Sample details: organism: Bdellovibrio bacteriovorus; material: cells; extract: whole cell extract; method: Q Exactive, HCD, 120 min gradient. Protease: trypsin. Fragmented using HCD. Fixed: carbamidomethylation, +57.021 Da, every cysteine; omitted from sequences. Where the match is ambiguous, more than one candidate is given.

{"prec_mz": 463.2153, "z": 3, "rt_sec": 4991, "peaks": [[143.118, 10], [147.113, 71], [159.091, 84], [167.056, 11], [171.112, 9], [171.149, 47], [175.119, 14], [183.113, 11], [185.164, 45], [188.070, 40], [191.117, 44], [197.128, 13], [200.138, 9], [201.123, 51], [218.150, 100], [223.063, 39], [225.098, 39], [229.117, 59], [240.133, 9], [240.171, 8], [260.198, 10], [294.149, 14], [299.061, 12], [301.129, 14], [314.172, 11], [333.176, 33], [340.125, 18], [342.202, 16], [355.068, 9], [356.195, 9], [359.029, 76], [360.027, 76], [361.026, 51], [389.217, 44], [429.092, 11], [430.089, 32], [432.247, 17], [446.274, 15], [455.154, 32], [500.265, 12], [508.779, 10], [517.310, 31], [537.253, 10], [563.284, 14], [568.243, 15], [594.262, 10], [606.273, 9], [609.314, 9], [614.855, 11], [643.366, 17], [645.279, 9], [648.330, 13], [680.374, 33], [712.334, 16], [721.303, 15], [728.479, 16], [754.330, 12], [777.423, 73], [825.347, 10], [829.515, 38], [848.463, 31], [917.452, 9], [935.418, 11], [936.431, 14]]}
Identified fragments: 147.11 = y1, 218.15 = y2, 333.18 = y3, 432.25 = y4, 563.28 = y5, 935.42 = y8, 229.12 = b2, 568.24 = b5, 754.33 = b6, 825.35 = b7, 200.14 = y2-18, 201.12 = a2, 340.13 = DSH internal, 455.15 = DSHD internal, 159.09 = imm. W
Matches: {"LDSHDWAMVDAK": 0.99}
Formula: C60H90N16O20S; Error: +0.2 ppm; Share of listed intensity explained: 32%; From protein: histidine kinase (ragB, Q6MHZ1); Organism: Bdellovibrio bacteriovorus